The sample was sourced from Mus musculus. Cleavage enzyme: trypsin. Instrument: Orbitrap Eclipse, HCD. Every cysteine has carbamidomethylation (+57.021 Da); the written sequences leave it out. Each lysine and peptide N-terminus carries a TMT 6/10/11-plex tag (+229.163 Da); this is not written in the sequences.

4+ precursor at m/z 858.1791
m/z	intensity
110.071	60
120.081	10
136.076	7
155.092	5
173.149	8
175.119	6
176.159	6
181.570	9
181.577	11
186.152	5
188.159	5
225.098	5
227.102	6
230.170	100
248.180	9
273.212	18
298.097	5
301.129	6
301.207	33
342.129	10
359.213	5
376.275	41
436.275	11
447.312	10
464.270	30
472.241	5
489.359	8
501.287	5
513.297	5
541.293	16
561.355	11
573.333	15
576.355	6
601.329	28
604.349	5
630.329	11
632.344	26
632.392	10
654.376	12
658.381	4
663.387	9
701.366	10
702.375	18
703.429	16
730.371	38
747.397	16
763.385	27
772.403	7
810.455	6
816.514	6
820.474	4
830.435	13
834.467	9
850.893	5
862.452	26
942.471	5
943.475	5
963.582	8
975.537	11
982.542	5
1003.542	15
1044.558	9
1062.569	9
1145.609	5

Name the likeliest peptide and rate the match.
- ATTEMVLSHCPEDVELCHQFIAAGQK (0.99)

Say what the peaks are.
110.07 imm. H | 120.08 imm. F | 230.17 tag ion | 273.21 a1 | 301.21 b1 | 342.13 PED internal | 376.28 y1 | 561.36 y3 | 604.35 a4 | 632.34 b4 | 632.39 y4 | 703.43 y5 | 763.39 b5 | 816.51 y6 | 850.89 b13^2 | 862.45 b6 | 963.58 y7 | 975.54 b7 | 1044.56 b8-H2O | 1062.57 b8
Probably mixed in: AAEEAASTLASSIHPEQCIK (3+), giving 489.36 y2 | 501.29 b3 | 630.33 b4 | 701.37 b5 | 772.40 b6 | 1003.54 y6